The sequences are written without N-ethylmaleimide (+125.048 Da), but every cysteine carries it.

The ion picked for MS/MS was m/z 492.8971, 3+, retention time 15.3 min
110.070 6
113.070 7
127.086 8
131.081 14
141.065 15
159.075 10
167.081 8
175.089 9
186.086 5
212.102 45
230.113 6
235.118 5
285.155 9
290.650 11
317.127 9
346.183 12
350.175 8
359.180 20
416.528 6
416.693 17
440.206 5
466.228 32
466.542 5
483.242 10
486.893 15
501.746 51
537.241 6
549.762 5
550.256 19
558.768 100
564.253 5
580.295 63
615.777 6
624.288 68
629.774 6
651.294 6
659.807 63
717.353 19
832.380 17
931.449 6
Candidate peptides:
  GTAMNAVDHPHGGGR 99%
PTMs: none
Chemical formula: C59H93N23O20S
Calculated mass: 1475.6688 Da
Mass error: +0.5 ppm
Cleavages seen: 10 of 14
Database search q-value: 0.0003
From protein: Large ribosomal subunit protein uL2m (FGENESH: predicted gene_8.105, A0A0K3CFA8)
Protein positions: 343-357
Organism: Rhodotorula toruloides
Measured neutral mass: 1475.669 Da
Annotated peaks:
558.768 y11++
624.288 y12++
659.807 y13++
580.295 y6
501.746 y10++
212.102 b3-H2O
466.228 y9++
359.180 y7++
717.353 y7
550.256 y11-NH3++
832.380 y8
416.693 y8++
141.065 b2-H2O
486.893 precursor-H2O+++
131.081 a2
346.183 y4
290.650 y6++
159.075 b2
483.242 y5
285.155 int NAV
317.127 int AMN
931.449 y9
230.113 b3
110.070 imm. H
416.528 y12+++
615.777 y12-NH3++
651.294 y13-NH3++
186.086 int NA
440.206 y13+++
235.118 int HP
549.762 y11-H2O++

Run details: The study covers Yarrowia lipolytica and Rhodotorula toruloides. Peptides were generated by digestion with trypsin. Dissociation method: HCD.